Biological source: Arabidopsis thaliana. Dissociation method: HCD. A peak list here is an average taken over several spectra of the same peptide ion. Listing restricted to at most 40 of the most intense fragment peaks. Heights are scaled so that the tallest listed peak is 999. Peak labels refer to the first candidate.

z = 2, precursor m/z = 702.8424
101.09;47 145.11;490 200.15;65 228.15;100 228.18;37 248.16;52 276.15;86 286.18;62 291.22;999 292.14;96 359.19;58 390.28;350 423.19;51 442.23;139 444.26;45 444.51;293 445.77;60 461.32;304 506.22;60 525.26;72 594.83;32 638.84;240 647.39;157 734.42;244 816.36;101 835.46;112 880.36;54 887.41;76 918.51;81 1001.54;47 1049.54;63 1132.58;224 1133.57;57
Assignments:
y1: 291.22
y2: 390.28
y3: 461.32
y5: 647.39
y6: 734.42
y7: 835.46
b1: 292.14
b2: 423.19
y8-CH4SO: 918.51
y9-CH4SO: 1049.54
b2-CH4SO: 359.19
b3-CH4SO: 506.22
b7-CH4SO: 880.36
cleaved tag: 145.11
First choice: [iTRAQ4plex]-M[Oxidation]MM[Oxidation]TSGEAVK[iTRAQ4plex] [toss-up, 50%] or [iTRAQ4plex]-MM[Oxidation]M[Oxidation]TSGEAVK[iTRAQ4plex] [toss-up, 40%]